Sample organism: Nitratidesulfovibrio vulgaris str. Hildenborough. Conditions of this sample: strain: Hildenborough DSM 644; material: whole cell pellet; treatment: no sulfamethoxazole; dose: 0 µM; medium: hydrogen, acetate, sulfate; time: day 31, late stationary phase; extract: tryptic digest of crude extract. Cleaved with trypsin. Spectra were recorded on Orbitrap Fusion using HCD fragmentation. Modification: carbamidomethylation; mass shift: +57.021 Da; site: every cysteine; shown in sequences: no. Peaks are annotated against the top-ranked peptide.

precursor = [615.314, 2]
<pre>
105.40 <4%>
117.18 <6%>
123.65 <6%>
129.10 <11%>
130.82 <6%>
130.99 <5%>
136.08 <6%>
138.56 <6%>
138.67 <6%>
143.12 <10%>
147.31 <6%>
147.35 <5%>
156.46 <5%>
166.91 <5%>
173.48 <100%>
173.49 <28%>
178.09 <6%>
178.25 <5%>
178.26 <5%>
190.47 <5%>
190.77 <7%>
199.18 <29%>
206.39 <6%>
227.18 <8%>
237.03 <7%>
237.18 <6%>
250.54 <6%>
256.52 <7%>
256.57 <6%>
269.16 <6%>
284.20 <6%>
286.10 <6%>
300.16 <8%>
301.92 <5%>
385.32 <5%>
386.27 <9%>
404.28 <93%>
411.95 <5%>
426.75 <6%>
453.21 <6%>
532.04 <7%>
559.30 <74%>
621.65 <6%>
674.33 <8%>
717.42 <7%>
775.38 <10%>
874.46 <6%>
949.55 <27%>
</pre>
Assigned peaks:
* 674.33 = y6
* 284.20 = b3
* 143.12 = a2
What it could be:
* GILSANRGQQDA (0.60)